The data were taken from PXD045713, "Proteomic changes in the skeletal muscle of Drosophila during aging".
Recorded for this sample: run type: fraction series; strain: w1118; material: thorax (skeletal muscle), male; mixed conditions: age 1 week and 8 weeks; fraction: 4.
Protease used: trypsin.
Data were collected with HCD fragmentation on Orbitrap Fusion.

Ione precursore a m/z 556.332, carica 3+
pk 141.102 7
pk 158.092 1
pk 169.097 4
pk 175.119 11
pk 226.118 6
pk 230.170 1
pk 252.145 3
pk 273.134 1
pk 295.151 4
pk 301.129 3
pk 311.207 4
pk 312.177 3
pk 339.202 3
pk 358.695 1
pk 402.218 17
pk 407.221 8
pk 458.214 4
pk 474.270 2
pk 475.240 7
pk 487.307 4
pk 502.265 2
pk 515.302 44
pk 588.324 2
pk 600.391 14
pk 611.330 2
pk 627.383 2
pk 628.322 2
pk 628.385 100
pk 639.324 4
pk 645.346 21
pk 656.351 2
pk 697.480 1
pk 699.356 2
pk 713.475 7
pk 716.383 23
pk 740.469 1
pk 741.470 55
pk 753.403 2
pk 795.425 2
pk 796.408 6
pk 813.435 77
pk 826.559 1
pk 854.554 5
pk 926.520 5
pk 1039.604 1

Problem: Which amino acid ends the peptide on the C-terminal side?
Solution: That is arginine (R).

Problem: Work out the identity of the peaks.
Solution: 175.119 y1, 312.177 y2, 475.240 y3, 588.324 y4, 645.346 y5, 716.383 y6, 358.695 y6²⁺, 813.435 y7, 407.221 y7²⁺, 926.520 y8, 1039.604 y9, 402.218 b2, 515.302 b3, 628.385 b4, 741.470 b5, 854.554 b6, 158.092 y1-NH3, 295.151 y2-NH3, 458.214 y3-NH3, 628.322 y5-NH3, 699.356 y6-NH3, 796.408 y7-NH3, 487.307 a3, 600.391 a4, 713.475 a5, 826.559 a6, 141.102 int PA-CO, 169.097 int PA, 226.118 int PAG, 273.134 int YH-CO, 301.129 int YH, 339.202 int IPAG, 502.265 int PAGIY, 639.324 int PAGIYH, 230.170 cleaved tag

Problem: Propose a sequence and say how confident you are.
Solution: (tmt)-GDLIIIPAGIYHR (99%)

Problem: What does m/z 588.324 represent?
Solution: The signal at m/z 588.324 is annotated y4: the last 4 residues (IYHR), charge 1+.

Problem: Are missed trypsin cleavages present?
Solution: No site was missed.

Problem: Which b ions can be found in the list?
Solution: b2, b3, b4, b5 and b6.